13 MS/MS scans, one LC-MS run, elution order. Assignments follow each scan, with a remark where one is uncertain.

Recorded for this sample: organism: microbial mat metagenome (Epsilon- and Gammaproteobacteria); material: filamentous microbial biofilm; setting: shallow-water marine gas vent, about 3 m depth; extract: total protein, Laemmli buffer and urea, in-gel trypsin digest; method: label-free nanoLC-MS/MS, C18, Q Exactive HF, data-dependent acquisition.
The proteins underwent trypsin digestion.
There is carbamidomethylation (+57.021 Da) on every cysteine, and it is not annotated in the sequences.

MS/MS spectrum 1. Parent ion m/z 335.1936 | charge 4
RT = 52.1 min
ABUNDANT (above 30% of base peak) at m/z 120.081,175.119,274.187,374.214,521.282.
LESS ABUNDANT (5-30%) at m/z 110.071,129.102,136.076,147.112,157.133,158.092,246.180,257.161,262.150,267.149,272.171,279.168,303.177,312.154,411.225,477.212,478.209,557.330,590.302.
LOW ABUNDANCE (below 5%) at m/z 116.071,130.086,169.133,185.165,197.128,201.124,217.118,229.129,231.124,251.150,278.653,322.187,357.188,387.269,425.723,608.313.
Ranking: no peptide assigned

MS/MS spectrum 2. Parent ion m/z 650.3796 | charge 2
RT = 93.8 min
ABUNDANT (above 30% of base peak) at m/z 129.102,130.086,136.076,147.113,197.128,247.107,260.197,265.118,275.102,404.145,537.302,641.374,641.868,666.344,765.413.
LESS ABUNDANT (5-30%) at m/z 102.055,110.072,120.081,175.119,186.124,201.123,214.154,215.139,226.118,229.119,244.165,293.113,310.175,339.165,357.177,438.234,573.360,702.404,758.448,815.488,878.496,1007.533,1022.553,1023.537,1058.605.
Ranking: unknown

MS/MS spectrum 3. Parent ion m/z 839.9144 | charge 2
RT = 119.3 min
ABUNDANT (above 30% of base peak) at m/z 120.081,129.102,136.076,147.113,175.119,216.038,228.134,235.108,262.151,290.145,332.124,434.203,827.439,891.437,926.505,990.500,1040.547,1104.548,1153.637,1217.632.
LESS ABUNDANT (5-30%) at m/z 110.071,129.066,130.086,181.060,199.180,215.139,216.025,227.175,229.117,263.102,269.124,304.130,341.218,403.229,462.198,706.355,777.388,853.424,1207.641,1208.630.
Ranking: {"AGAN(+0.98)FLNVNQM(+15.99)VIDR": "95%"}
Error: -0.1 ppm
Marked peaks: 175.119 is y1 | 290.145 is y2 | 403.229 is y3 | 777.388 is y6 | 891.437 is y7 | 990.500 is y8 | 1104.548 is y9 | 1217.632 is y10 | 129.066 is b2 | 462.198 is b5 | 827.439 is y7-CH4SO | 926.505 is y8-CH4SO | 1040.547 is y9-CH4SO | 1153.637 is y10-CH4SO | 434.203 is a5 | 120.081 is F immonium

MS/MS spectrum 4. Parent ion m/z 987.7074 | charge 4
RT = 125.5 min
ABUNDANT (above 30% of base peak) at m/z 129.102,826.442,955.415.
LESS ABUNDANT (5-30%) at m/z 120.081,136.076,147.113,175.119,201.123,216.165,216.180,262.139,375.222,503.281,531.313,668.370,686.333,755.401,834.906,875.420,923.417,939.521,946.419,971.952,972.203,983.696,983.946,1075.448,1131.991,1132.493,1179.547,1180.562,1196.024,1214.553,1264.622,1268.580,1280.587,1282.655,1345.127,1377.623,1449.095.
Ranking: {"KAEFEGNVSFDECSKEEYIQQ(+0.98)MDDLLASHGVLEK picked at isotope +1": "30%", "KAEFEGNVSFDECSKEEYIQQMDDLLASHGVLEK picked at isotope +2": "25%", "KAEFEGNVSFDECSKEEYIQ(+0.98)QMDDLLASHGVLEK picked at isotope +1": "5%", "anything else": "40%"}
Deamidation and a 13C precursor both add about 1 Da.
Marked peaks, assuming the first: 147.113 is y1 | 875.420 is b8 | 1075.448 is b18^2 | 1131.991 is b19^2 | 1196.024 is b20^2 | 129.102 is y1-H2O | 120.081 is F immonium | 136.076 is Y immonium | 1132.493 is b19^2 isotope

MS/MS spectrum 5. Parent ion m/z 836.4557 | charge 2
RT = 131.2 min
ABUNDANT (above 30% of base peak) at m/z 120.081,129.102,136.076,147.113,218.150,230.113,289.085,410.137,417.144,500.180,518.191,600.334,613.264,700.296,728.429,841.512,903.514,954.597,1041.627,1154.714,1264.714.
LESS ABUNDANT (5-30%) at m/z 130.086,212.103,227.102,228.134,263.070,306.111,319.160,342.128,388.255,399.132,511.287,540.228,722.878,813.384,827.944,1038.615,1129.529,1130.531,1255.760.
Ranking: {"(+27.99)-MEQTLSIIKPDAVAK": "85%", "anything else": "15%"}
Error: +3.3 ppm
Marked peaks: 147.113 is y1 | 218.150 is y2 | 388.255 is y4 | 600.334 is y6 | 728.429 is y7 | 841.512 is y8 | 954.597 is y9 | 1041.627 is y10 | 1154.714 is y11 | 1255.760 is y12 | 289.085 is b2 | 417.144 is b3 | 518.191 is b4 | 129.102 is y1-H2O | 130.086 is y1-NH3 | 399.132 is b3-H2O | 500.180 is b4-H2O | 613.264 is b5-H2O | 700.296 is b6-H2O | 813.384 is b7-H2O | 827.944 is parent-NH3^2 | 212.103 is int. QT-H2O | 230.113 is int. QT

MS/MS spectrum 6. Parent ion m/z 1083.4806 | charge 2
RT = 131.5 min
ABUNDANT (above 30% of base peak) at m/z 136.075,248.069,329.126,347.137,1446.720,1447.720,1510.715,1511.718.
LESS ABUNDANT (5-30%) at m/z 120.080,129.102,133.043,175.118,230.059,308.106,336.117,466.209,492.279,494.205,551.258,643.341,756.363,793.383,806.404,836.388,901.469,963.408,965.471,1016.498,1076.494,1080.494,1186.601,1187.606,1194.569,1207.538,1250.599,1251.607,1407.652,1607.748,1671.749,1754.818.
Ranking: {"CSVFCPYGIDTAEISM(+15.99)AAR picked at isotope +2": "99%"}
Marked peaks: 175.118 is y1 | 551.258 is y5 | 793.383 is y7 | 965.471 is y9 | 1080.494 is y10 | 1250.599 is y12 | 1510.715 is y14 | 248.069 is b2 | 347.137 is b3 | 494.205 is b4 | 901.469 is y9-CH4SO | 1016.498 is y10-CH4SO | 1186.601 is y12-CH4SO | 1446.720 is y14-CH4SO | 230.059 is b2-H2O | 329.126 is b3-H2O | 133.043 is a1 | 466.209 is a4 | 308.106 is int. FC | 120.080 is F immonium | 136.075 is Y immonium | 1187.606 is y12-CH4SO isotope | 1251.607 is y12 isotope | 1447.720 is y14-CH4SO isotope | 1511.718 is y14 isotope

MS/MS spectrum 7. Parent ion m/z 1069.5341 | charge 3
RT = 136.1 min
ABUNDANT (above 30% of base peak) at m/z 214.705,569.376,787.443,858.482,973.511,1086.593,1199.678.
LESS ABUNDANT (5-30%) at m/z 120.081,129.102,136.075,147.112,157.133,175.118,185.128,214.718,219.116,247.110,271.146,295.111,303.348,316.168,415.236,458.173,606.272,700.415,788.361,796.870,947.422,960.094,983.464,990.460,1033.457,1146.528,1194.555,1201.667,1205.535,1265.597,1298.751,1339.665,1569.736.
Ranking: no confident match

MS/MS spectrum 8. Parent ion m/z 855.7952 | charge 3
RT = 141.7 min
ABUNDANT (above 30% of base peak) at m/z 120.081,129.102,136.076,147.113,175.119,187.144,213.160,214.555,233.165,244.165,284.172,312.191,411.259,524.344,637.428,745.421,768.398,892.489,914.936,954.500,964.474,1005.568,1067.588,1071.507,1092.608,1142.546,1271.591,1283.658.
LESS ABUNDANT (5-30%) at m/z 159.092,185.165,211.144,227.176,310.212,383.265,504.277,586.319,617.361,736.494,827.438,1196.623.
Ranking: {"TPLVILVN(+0.98)GGSASASEIVSGALQDHK picked at isotope +1": "90%"}
Marked peaks: 147.113 is y1 | 284.172 is y2 | 768.398 is y7 | 954.500 is y9 | 1067.588 is y10 | 1196.623 is y11 | 1283.658 is y12 | 914.936 is y19^2 | 964.474 is y20^2 | 312.191 is b3 | 411.259 is b4 | 524.344 is b5 | 637.428 is b6 | 736.494 is b7 | 129.102 is y1-H2O | 383.265 is a4 | 185.165 is int. LV-CO | 211.144 is int. PL | 213.160 is int. LV | 227.176 is int. IL | 310.212 is int. PLV

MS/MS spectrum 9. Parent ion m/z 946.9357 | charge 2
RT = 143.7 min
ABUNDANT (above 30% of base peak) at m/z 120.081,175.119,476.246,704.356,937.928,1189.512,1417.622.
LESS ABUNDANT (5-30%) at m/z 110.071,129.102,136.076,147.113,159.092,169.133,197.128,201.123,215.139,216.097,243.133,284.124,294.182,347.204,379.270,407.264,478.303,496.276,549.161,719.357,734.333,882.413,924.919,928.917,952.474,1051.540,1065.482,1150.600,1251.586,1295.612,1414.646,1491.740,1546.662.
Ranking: no peptide assigned

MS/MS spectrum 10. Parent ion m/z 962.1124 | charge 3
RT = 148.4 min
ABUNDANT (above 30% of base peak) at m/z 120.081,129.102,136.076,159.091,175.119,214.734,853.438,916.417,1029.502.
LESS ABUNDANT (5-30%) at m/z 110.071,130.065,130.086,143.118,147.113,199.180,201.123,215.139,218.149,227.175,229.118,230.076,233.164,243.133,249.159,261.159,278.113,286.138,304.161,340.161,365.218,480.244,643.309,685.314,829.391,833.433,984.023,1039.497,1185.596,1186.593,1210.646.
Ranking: {"IDNEQVEVYNYSNEGVLSWYDFAK picked at isotope +2": "90%"}
Marked peaks: 147.113 is y1 | 218.149 is y2 | 365.218 is y3 | 480.244 is y4 | 643.309 is y5 | 829.391 is y6 | 916.417 is y7 | 1029.502 is y8 | 1185.596 is y10 | 229.118 is b2 | 129.102 is y1-H2O | 130.086 is y1-NH3 | 201.123 is a2 | 230.076 is int. DN | 278.113 is int. YN | 286.138 is int. EGV | 120.081 is F immonium | 136.076 is Y immonium | 159.091 is W immonium | 1186.593 is y10 isotope

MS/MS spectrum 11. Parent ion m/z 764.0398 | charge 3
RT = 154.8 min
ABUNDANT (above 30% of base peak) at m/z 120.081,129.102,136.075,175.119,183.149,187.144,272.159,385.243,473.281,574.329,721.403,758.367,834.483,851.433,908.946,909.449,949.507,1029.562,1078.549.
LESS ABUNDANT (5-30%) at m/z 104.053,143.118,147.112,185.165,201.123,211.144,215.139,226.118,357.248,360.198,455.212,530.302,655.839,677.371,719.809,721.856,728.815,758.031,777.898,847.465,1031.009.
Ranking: no reliable match

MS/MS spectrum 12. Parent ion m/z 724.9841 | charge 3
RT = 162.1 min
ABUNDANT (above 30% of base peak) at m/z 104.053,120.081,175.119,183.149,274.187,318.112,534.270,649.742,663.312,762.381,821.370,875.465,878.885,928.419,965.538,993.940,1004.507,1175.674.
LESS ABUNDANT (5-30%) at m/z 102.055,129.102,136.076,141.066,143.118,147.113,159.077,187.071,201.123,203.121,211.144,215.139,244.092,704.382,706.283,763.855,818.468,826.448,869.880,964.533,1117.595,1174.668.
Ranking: {"ADMVDDEELLELVEMEVR + a calcium ion in place of two protons (+37.947 Da) (site open)": "90%"}
Marked peaks: 175.119 is y1 | 274.187 is y2 | 534.270 is y4 | 663.312 is y5 | 762.381 is y6 | 875.465 is y7 | 1004.507 is y8 | 1117.595 is y9 | 763.855 is y12^2 | 821.370 is y13^2 | 878.885 is y14^2 | 928.419 is y15^2 | 993.940 is y16^2 | 187.071 is b2 | 318.112 is b3 | 869.880 is y14-H2O^2 | 159.077 is a2 | 102.055 is E immonium | 104.053 is M immonium

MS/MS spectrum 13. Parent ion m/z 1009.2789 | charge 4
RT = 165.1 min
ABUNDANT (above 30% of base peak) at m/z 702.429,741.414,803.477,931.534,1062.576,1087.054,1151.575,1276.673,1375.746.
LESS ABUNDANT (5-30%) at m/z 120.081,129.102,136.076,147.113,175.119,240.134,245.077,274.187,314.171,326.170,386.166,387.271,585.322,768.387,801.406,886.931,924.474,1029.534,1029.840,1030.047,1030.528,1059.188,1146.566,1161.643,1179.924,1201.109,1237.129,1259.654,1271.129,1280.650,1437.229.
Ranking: {"VKDEIGVPVLTDVHEDTPLDEVASVVDVMQTPAFLVR picked at isotope +1": "90%"}
Marked peaks: 175.119 is y1 | 274.187 is y2 | 387.271 is y3 | 702.429 is y6 | 803.477 is y7 | 931.534 is y8 | 1062.576 is y9 | 1161.643 is y10 | 1276.673 is y11 | 1375.746 is y12 | 585.322 is b5 | 741.414 is b7 | 924.474 is b17^2 | 1029.534 is b19^2 | 1087.054 is b20^2 | 1151.575 is b21^2 | 1201.109 is b22^2 | 1259.654 is y11-NH3 | 326.170 is b3-NH3 | 1271.129 is b24-H2O^2 | 245.077 is int. DE | 314.171 is int. VVD | 120.081 is F immonium